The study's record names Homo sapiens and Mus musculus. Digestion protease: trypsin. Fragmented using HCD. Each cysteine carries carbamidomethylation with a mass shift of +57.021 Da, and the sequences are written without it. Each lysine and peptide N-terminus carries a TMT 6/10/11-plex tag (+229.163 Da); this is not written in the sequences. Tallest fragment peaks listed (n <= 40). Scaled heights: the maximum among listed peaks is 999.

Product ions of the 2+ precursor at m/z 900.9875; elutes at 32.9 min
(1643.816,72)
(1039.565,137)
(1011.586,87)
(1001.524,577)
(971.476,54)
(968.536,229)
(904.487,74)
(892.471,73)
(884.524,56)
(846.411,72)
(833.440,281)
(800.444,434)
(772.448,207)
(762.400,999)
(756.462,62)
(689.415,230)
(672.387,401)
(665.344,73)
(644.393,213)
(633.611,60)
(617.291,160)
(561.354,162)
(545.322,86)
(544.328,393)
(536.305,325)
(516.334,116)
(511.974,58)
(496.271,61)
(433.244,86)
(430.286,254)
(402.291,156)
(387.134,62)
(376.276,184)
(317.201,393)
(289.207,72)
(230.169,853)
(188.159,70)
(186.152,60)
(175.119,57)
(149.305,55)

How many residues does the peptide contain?
Number of residues: 12.

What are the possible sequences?
SLNQQPAAPECK [firm]

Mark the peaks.
y1 at 376.276 | y2 at 536.305 | y3 at 665.344 | y4 at 762.400 | y5 at 833.440 | y7 at 1001.524 | b1 at 317.201 | b2 at 430.286 | b3 at 544.328 | b4 at 672.387 | b5 at 800.444 | b7 at 968.536 | b8 at 1039.565 | a1 at 289.207 | a2 at 402.291 | a3 at 516.334 | a4 at 644.393 | a5 at 772.448 | precursor-NH3²⁺ at 892.471 | internal PEC at 387.134 | cleaved tag at 230.169